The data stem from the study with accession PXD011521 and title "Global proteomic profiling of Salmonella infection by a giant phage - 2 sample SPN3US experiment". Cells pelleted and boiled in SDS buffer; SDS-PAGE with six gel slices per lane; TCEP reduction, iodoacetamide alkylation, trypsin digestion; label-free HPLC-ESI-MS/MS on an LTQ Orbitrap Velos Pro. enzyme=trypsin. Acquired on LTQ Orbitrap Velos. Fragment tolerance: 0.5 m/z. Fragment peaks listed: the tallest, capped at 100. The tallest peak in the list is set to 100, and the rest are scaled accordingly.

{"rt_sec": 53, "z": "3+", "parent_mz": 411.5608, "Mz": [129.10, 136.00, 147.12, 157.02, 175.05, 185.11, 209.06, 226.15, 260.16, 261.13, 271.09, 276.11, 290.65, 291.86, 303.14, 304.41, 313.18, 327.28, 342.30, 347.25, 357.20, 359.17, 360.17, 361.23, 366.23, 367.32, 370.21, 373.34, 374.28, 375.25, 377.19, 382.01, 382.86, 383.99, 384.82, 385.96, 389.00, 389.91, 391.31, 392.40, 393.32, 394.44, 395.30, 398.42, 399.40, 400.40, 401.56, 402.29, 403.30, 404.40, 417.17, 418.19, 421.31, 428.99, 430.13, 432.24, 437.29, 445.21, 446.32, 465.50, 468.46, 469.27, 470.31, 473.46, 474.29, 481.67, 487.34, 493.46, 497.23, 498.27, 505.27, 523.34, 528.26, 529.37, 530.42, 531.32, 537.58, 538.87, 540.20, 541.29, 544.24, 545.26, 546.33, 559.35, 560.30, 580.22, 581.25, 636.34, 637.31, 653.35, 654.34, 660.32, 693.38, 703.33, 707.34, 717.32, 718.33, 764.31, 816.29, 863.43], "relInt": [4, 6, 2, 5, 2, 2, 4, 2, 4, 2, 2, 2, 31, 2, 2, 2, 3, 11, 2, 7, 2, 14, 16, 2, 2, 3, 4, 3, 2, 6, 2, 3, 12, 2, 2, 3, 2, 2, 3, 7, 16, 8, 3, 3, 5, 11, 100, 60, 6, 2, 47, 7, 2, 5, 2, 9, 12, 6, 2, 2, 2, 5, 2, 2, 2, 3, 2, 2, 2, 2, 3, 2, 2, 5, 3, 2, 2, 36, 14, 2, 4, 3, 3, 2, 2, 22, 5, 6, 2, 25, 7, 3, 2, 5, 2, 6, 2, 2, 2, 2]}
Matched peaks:
129.10: a2
136.00: imm Y
271.09: b3
290.65: y5++
327.28: b7++
360.17: y3
361.23: y3 M+1
370.21: b4
382.86: y7++
417.17: y4
418.19: y4 M+1
432.24: y8++
437.29: b9++
469.27: b5
470.31: b5 M+1
538.87: y10++
540.20: b6
541.29: b6 M+1
580.22: y5
581.25: y5 M+1
653.35: b7
654.34: b7 M+1
693.38: y6
764.31: y7
863.43: y8
Ranking:
- GVNVVALYGGQR - very strong
Modifications: none | Theoretical neutral mass: 1231.6673 Da | Mass error: -5.5 ppm | Bonds covered: 8 of 11 | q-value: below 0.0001 | Neutral mass: 1231.661 Da | Order taken from the database: G1-V2, G10-R12